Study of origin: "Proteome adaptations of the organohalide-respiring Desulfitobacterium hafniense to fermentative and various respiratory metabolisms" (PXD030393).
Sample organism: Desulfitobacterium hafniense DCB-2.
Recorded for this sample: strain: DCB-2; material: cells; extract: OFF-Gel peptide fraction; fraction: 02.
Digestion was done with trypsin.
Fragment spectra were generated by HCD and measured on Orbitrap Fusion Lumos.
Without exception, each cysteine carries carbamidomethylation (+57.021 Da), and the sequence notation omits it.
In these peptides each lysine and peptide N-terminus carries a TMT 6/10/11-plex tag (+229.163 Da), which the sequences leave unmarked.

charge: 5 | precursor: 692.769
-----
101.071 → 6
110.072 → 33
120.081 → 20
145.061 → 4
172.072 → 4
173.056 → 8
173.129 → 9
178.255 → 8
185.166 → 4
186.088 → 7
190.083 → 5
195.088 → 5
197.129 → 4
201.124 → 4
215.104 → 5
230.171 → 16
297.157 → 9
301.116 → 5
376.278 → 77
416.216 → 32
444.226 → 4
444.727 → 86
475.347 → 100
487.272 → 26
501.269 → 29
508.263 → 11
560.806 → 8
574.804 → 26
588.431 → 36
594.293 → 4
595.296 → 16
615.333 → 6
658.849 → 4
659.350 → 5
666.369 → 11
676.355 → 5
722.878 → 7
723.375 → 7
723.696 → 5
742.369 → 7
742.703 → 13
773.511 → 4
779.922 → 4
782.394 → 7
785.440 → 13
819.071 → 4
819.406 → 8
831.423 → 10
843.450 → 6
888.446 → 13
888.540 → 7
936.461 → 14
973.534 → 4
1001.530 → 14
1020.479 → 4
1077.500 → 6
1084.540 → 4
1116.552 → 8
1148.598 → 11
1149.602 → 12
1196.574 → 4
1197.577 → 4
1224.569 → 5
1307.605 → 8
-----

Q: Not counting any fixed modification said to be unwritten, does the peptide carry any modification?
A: Nope.

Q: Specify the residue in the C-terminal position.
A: It is lysine (K).

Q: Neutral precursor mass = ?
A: That works out to 3458.809 Da: (m/z − 1.00728) × 5.

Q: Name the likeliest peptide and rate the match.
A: YDSVHGIFPAQIQHTEDGFTVDGQLVK
Confidence: firm, 99%

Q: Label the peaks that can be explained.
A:
* 101.071 = immonium Q
* 110.072 = immonium H
* 120.081 = immonium F
* 145.061 = internal DG-28
* 173.056 = internal DG
* 173.129 = internal TV-28
* 186.088 = internal GQ
* 195.088 = internal HG
* 201.124 = internal TV
* 215.104 = internal VD
* 230.171 = cleaved tag
* 297.157 = internal PAQ
* 301.116 = internal DGQ
* 376.278 = y1
* 416.216 = b5^2
* 444.226 = internal FPAQ
* 444.727 = b6^2
* 475.347 = y2
* 501.269 = b7^2
* 508.263 = b2
* 574.804 = b8^2
* 588.431 = y3
* 595.296 = b3
* 658.849 = b10^2
* 659.350 = b10^2 isotope
* 676.355 = b4-18
* 722.878 = b11^2
* 723.375 = b11^2 isotope
* 742.369 = b18^3
* 742.703 = b18^3 isotope
* 773.511 = y5
* 831.423 = b5
* 843.450 = b13^2
* 888.446 = b6
* 888.540 = y6
* 973.534 = a7
* 1001.530 = b7
* 1084.540 = b17^2
* 1148.598 = b8
* 1149.602 = b8 isotope

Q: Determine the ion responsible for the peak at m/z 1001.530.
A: The m/z 1001.530 peak is b7, meaning the first 7 residues (YDSVHGI), charge 1+.

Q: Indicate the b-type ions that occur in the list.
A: b2, b3, b5, b6, b7, b8, b10, b11, b13, b17 and b18.

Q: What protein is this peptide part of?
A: Glyceraldehyde-3-phosphate dehydrogenase (Dhaf_2781, B8FX86), residues 47 to 73.